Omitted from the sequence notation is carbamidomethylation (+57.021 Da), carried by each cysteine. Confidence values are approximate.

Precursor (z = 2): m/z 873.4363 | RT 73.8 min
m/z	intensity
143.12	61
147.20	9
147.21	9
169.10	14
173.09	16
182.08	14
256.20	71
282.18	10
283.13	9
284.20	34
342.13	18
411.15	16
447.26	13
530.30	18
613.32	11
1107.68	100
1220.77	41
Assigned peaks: 182.08 -> y1; 447.26 -> b4; 283.13 -> y2
Best hit: VTFVGFENVENVKTY (0.60)
Precursor neutral mass: 1744.858 Da

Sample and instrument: The protein sample was treated with trypsin for digestion. Run on Q Exactive Plus, fragmented with HCD.